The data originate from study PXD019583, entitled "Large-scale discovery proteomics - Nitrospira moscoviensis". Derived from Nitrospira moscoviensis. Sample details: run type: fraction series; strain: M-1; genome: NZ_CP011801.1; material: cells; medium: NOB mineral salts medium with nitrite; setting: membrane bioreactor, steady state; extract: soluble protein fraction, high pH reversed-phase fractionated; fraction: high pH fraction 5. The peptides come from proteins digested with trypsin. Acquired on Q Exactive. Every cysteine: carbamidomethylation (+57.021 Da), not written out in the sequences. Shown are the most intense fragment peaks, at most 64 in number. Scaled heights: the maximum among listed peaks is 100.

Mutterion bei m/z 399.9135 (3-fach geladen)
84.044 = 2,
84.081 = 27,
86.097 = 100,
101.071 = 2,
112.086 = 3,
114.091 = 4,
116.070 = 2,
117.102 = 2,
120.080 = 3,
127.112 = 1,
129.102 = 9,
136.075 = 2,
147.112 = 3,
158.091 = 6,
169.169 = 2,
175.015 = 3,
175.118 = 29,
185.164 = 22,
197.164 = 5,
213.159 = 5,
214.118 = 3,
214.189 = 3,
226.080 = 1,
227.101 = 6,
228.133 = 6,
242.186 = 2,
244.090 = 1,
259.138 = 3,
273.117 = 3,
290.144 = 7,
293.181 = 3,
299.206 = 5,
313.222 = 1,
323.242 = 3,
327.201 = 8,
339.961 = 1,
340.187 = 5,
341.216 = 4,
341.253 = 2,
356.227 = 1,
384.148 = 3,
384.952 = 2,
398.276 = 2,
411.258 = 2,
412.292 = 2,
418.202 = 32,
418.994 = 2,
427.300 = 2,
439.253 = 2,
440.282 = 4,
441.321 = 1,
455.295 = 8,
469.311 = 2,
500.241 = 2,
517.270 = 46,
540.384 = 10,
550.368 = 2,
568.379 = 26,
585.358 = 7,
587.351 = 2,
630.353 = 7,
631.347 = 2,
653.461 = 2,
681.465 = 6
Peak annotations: Imm-Q-NH3 = 84.044, Imm-K-NH3 = 84.081, Imm-L/I = 86.097, Imm-Q = 101.071, Imm-R-NH3 = 112.086, y1-NH3 = 158.091, y1 = 175.118, internal LV-CO = 185.164, internal LV = 213.159, internal VGG = 214.118, a2 = 214.189, internal VQ = 228.133, b2 = 242.186, internal QD = 244.090, y4²⁺ = 259.138, y2-NH3 = 273.117, y2 = 290.144, b3-H2O = 323.242, internal LVGG = 327.201, internal IVQ = 341.216, b3 = 341.253, b4 = 398.276, y3 = 418.202, a5 = 427.300, b5 = 455.295, y4-NH3 = 500.241, y4 = 517.270, a6 = 540.384, b6-H2O = 550.368, b6 = 568.379, y5 = 630.353, b7 = 681.465
Assignment: KLVGGLIVQDR
Match confidence: very strong
Alternatives: none
Modified residues: none
Chemical formula: C53H96N16O15
Precursor mass error: -4.5 ppm
Intensity explained: 80%
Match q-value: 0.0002
Taxon: Nitrospira moscoviensis